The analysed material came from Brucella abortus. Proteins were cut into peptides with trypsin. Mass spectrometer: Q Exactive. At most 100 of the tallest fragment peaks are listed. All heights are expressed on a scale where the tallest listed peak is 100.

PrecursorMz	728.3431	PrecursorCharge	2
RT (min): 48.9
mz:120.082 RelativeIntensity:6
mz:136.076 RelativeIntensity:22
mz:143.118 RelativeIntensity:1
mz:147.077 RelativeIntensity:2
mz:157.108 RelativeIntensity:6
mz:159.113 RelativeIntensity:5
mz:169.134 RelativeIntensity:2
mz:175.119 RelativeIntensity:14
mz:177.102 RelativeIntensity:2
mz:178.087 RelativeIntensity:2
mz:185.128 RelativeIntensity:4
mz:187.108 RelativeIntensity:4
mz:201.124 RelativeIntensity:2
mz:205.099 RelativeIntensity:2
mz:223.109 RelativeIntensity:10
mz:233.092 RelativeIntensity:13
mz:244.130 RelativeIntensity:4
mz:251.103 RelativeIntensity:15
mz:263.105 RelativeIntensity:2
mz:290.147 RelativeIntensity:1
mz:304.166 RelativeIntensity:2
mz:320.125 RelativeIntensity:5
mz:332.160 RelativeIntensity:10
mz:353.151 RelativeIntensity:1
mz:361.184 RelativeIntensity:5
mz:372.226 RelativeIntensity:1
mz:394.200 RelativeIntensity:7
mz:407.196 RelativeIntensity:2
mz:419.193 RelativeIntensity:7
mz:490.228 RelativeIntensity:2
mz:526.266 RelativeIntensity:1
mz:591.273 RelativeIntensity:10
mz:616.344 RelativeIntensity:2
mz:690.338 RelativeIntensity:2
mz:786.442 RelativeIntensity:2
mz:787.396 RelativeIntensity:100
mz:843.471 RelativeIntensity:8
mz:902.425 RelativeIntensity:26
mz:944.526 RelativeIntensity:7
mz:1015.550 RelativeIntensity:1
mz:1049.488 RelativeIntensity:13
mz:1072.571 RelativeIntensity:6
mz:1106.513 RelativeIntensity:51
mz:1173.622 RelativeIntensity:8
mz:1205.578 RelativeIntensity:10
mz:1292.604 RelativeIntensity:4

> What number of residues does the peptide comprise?
A total of 13 residues.

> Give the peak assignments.
120.082: F immonium
136.076: Y immonium
157.108: y1-H2O
159.113: internal-SV-CO
175.119: y1
177.102: internal-GF-CO
187.108: internal-SV
201.124: internal-VT
205.099: internal-GF
223.109: a2
233.092: b2-H2O
244.130: internal-SVG
251.103: b2
263.105: internal-FD
290.147: y2
304.166: internal-VGF
320.125: internal-GFD
332.160: b3-H2O
361.184: y3
394.200: y7^2+
407.196: b4
419.193: internal-VGFD
490.228: y4
591.273: y5
690.338: y6
787.396: y7
902.425: y8
1049.488: y9
1106.513: y10
1205.578: y11
1292.604: y12

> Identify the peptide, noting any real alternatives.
{"YSVGFDPVTEADR": 0.99}
Another precursor seems to contribute: ALVTGATGGLGEAIAR [z=2] - b2 185.128, y6 616.344, y9 843.471, y11 1015.550, y12 1072.571, y13 1173.622